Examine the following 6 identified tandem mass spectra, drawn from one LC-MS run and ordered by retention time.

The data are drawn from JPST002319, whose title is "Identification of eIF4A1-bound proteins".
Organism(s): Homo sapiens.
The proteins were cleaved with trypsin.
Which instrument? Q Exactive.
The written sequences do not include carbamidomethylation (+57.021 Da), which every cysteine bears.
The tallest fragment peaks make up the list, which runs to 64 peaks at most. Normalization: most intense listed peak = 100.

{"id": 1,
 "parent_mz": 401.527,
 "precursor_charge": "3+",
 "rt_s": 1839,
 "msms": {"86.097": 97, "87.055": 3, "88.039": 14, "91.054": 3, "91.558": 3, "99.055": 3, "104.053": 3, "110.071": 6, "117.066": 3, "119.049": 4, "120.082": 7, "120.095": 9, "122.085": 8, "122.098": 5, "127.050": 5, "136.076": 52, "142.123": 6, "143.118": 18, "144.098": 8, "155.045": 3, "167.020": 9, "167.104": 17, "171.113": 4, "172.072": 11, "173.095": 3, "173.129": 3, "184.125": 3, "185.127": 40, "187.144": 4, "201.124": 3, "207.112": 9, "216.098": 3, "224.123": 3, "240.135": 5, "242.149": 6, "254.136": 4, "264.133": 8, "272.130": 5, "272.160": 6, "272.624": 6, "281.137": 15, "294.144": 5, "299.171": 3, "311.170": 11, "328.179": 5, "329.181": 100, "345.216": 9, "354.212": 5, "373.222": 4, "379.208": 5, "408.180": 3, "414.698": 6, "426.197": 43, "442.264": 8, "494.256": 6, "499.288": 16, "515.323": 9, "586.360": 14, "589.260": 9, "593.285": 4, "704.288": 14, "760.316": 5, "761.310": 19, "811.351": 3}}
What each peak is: 329.181 y3, 86.097 imm(L/I), 136.076 imm(Y), 426.197 b4, 185.127 y1, 761.310 b7, 143.118 internal GI-CO, 499.288 y5, 88.039 imm(D), 704.288 b6, 311.170 b3, 589.260 b5, 207.112 b2-NH3, 442.264 y4, 272.160 y2, 294.144 b3-NH3, 171.113 internal GI
Suggested sequence: GR(+10.01)SDYDGIGSR(+10.01) [confident]
Modified residues: a heavy SILAC label on R2 and a heavy SILAC label on R11 | Chemical formula: C35[13C]12H75N9[15N]8O19 | Calculated monoisotopic mass: 1201.5591 Da | Backbone bonds with an ion: 8 of 10 | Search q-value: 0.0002 | Protein's organism: Homo sapiens | Order not fixed by the main ion series: G1-S3

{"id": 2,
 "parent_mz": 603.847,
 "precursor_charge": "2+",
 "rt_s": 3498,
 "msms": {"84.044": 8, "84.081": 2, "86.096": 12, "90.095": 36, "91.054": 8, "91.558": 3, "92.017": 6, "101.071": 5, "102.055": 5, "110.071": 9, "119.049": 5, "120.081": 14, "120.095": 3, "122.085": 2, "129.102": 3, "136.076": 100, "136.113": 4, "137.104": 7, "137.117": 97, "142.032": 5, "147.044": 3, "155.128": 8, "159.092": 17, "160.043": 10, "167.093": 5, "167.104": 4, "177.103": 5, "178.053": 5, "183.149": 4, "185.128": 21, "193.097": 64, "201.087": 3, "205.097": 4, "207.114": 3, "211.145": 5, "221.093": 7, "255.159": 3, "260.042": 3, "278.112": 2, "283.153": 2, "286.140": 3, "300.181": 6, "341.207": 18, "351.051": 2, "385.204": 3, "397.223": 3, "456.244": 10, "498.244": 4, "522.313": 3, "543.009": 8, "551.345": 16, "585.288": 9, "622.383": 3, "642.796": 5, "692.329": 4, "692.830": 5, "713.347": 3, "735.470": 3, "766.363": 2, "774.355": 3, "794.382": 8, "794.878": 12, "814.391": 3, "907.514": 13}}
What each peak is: 136.076 imm(Y), 137.117 y1-H2O, 341.207 y2, 159.092 imm(W), 551.345 y4, 907.514 y8, 86.096 imm(L/I), 155.128 y1, 300.181 b2, 522.313 y9++, 397.223 internal PLW, 622.383 y5, 735.470 y6, 286.140 internal GDL, 283.153 b2-NH3
Suggested sequence: YK(+8.01)GDLAPLWK(+8.01) [fairly confident]
Modified residues: a heavy SILAC label on K2 and a heavy SILAC label on K10 | Chemical formula: C46[13C]12H87N9[15N]4O14 | Calculated monoisotopic mass: 1205.6779 Da | Backbone bonds with an ion: 7 of 9 | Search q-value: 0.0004 | Protein's organism: Homo sapiens | Order not fixed by the main ion series: G3-D4, P7-L8

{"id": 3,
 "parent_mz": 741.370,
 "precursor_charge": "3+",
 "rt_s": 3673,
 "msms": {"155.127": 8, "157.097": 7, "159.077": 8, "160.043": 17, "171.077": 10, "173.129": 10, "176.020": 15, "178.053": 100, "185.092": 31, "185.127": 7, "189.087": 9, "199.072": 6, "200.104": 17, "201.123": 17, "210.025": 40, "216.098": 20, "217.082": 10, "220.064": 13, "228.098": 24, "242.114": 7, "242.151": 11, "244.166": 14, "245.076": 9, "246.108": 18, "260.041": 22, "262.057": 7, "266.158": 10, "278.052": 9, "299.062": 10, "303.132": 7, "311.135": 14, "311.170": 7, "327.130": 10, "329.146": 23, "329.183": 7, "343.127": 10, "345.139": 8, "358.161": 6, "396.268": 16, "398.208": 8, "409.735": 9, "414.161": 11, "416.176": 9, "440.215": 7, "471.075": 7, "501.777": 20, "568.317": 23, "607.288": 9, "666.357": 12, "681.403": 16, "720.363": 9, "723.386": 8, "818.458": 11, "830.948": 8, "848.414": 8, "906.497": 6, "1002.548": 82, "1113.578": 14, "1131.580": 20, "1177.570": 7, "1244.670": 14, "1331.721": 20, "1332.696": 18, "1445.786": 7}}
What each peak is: 1002.548 y9, 228.098 b3-H2O, 568.317 y5, 329.146 b4-H2O, 1331.721 y12, 1131.580 y10, 216.098 internal SGA, 501.777 y9++, 246.108 b3, 681.403 y6, 396.268 y3, 1113.578 y10-H2O, 1244.670 y11, 666.357 y12++, 818.458 y7, 242.151 internal GAL, 266.158 y2-NH3, 409.735 y7++, 416.176 b5-H2O, 345.139 internal ESGA, 155.127 y1, 329.183 internal SGAL
Suggested sequence: SGTTSESGALSLEPSHIGDLQK(+8.01) [fairly confident]
Modified residues: a heavy SILAC label on K22 | Chemical formula: C86[13C]6H152N24[15N]2O37 | Calculated monoisotopic mass: 2221.0954 Da | Backbone bonds with an ion: 10 of 21 | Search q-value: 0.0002 | Protein's organism: Homo sapiens | Order not fixed by the main ion series: S1-T3, T4-L10, P14-S15, G18-D19, L20-Q21

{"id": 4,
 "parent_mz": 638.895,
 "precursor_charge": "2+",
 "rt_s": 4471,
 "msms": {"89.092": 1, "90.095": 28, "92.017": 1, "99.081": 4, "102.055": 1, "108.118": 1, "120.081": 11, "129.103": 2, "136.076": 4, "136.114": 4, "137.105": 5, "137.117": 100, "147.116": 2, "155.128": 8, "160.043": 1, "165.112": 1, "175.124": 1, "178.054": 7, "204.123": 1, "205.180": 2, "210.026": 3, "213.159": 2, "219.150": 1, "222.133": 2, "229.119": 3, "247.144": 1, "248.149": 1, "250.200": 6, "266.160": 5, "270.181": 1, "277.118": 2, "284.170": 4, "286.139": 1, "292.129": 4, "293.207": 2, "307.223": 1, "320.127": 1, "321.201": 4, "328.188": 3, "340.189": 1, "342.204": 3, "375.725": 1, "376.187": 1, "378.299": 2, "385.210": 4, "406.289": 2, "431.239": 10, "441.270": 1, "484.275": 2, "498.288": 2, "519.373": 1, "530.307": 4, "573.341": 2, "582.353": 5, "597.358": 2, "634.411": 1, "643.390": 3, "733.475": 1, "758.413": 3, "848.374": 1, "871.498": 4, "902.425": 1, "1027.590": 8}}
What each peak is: 137.117 y1-H2O, 120.081 imm(F), 431.239 y3, 155.128 y1, 1027.590 y9, 250.200 b2, 582.353 y10++, 266.160 y2-H2O, 284.170 y2, 385.210 internal GVID, 530.307 y4, 871.498 y7, 643.390 y5, 328.188 internal VID, 758.413 y6, 342.204 internal IDL, 406.289 b4, 573.341 y10-H2O++, 293.207 internal K(+8.01)GV, 270.181 internal GVI, 307.223 b3, 376.187 internal VFE, 102.055 imm(E), 441.270 internal VIDL, 519.373 b5
Suggested sequence: LK(+8.01)GVIDLVFEK(+8.01) [confident]
Modified residues: a heavy SILAC label on K2 and a heavy SILAC label on K11 | Chemical formula: C48[13C]12H101N9[15N]4O16 | Calculated monoisotopic mass: 1275.7773 Da | Backbone bonds with an ion: 10 of 10 | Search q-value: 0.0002 | Protein's organism: Homo sapiens | Order not fixed by the main ion series: none

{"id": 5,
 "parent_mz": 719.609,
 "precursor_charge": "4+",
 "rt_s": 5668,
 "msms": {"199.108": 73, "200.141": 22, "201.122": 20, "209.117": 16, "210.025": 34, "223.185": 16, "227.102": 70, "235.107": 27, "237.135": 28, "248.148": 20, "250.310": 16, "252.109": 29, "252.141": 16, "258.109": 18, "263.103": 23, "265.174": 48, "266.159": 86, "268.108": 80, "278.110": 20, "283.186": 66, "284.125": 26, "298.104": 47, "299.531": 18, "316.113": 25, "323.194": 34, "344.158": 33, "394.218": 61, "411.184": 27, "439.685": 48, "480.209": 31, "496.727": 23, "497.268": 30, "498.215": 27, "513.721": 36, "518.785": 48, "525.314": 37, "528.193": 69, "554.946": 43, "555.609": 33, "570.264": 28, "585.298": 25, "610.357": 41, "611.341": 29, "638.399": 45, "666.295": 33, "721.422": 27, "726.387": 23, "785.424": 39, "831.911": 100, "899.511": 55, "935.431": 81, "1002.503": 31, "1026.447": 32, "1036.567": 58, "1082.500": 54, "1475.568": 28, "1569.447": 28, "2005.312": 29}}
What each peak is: 831.911 y14++, 266.159 y2-NH3, 935.431 b8-H2O, 528.193 internal PEGED, 283.186 y2, 394.218 y3-H2O, 1036.567 y8, 899.511 y7, 1082.500 b9-H2O, 265.174 y2-H2O, 518.785 y8++, 298.104 b3-H2O, 638.399 y5, 554.946 y14+++, 525.314 y4, 498.215 b5-H2O, 411.184 b4-H2O, 284.125 internal PEG, 316.113 b3
Suggested sequence: EADLSWK(+8.01)DFLPEGEDVHNFLLEQK(+8.01) [fairly confident]
Modified residues: a heavy SILAC label on K7 and a heavy SILAC label on K24 | Chemical formula: C118[13C]12H191N27[15N]4O42 | Calculated monoisotopic mass: 2874.4047 Da | Backbone bonds with an ion: 7 of 23 | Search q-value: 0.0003 | Protein's organism: Homo sapiens | Order not fixed by the main ion series: E1-D3, L4-L10, P11-V16, N18-F19, L21-E22, Q23-K24

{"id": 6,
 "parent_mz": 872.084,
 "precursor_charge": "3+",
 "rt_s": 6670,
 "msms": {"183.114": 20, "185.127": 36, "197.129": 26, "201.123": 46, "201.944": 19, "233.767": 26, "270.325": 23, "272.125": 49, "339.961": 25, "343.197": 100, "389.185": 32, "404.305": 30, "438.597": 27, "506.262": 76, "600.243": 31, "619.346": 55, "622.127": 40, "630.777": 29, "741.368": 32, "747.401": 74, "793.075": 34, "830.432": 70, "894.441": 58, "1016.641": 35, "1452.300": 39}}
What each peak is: 343.197 y3, 506.262 y4, 747.401 y6, 894.441 y7, 619.346 y5, 272.125 b3, 185.127 y1, 389.185 internal QLM(+15.99)
Suggested sequence: GVDLDQLLDMSYEQLM(+15.99)QLYSAR(+10.01) [fairly confident]
Modified residues: oxidation on M16 and a heavy SILAC label on R22 | Chemical formula: C106[13C]6H178N24[15N]4O39S2 | Calculated monoisotopic mass: 2613.2330 Da | Backbone bonds with an ion: 7 of 21 | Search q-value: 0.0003 | Protein's organism: Homo sapiens | Order not fixed by the main ion series: G1-D3, L4-L15, S20-A21